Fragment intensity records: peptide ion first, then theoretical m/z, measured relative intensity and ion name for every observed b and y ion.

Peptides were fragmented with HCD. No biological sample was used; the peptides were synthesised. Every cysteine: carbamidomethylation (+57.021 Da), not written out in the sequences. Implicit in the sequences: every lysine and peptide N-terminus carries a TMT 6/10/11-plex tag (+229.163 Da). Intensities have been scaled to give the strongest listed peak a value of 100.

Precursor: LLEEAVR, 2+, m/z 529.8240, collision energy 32
{175.119, 96%} y1+
{274.187, 4%} y2+
{343.254, 31%} b1+
{345.224, 44%} y3+
{456.338, 11%} b2+
{474.267, 31%} y4+
{585.381, 36%} b3+
{603.310, 11%} y5+
{714.424, 76%} b4+
{716.394, 40%} y6+
{785.461, 100%} b5+
{884.529, 38%} b6+

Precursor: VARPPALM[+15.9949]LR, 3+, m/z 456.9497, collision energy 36
{175.119, 100%} y1+
{278.692, 93%} b3++
{288.203, 20%} y2+
{327.218, 14%} b4++
{329.239, 45%} b1+
{358.710, 10%} y6++
{375.745, 17%} b5++
{400.276, 38%} b2+
{407.236, 12%} y7++
{411.263, 29%} b6++
{467.805, 72%} b7++
{520.805, 4%} y9++
{541.323, 25%} b8++
{548.323, 10%} y4+
{556.377, 26%} b3+
{597.865, 6%} b9++
{619.360, 13%} y5+
{653.430, 25%} b4+
{716.412, 20%} y6+
{750.482, 46%} b5+
{813.465, 14%} y7+
{934.604, 7%} b7+

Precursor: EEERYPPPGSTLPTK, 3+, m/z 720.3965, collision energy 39
{287.692, 15%} y3++
{359.213, 15%} b1+
{376.276, 60%} y1+
{387.203, 46%} b4++
{468.735, 4%} b5++
{477.323, 22%} y2+
{488.255, 12%} b2+
{515.311, 4%} y8++
{517.261, 15%} b6++
{563.837, 22%} y9++
{565.788, 23%} b7++
{574.376, 100%} y3+
{612.363, 7%} y10++
{617.298, 10%} b3+
{642.825, 5%} b9++
{686.341, 10%} b10++
{687.460, 10%} y4+
{736.865, 21%} b11++
{771.946, 3%} y12++
{773.399, 11%} b4+
{793.407, 9%} b12++
{836.467, 7%} y13++
{932.561, 5%} y7+
{936.462, 5%} b5+
{1029.614, 13%} y8+
{1126.667, 9%} y9+